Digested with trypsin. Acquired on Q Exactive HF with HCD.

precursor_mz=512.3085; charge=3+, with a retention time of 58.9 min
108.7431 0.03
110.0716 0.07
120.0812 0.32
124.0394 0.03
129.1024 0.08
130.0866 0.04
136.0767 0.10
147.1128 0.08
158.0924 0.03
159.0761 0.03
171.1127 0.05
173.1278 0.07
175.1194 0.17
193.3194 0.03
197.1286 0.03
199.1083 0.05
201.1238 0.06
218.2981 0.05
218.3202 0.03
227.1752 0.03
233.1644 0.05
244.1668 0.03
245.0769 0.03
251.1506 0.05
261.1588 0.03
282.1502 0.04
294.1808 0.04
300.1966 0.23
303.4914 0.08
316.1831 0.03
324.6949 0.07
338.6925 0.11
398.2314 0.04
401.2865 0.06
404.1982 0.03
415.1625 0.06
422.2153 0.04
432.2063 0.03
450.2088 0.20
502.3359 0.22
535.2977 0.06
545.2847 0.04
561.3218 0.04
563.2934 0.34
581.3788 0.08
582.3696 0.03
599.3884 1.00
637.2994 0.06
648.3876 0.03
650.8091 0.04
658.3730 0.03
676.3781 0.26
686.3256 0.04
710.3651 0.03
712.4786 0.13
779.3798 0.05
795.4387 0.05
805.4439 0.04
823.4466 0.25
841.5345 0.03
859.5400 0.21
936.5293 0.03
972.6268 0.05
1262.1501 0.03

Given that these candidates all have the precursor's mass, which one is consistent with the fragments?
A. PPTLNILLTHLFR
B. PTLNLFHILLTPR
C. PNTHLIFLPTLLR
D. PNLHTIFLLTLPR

It is C, PNTHLIFLPTLLR.

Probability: 99%
Ion assignments: 110.0716 immonium H, 120.0812 immonium F, 158.0924 y1-NH3, 171.1127 int(PT-CO), 175.1194 y1, 199.1083 int(PT), 227.1752 int(LI), 233.1644 int(IF-CO), 251.1506 int(HL), 261.1588 int(IF), 282.1502 b5^2+, 300.1966 y5^2+, 338.6925 b6^2+, 401.2865 y3, 422.2153 a4, 450.2088 b4, 502.3359 y4, 535.2977 a5, 545.2847 b5-H2O, 563.2934 b5, 581.3788 y5-H2O, 599.3884 y5, 648.3876 a6, 658.3730 b6-H2O, 676.3781 b6, 712.4786 y6, 823.4466 b7, 841.5345 y7-H2O, 859.5400 y7, 936.5293 b8, 972.6268 y8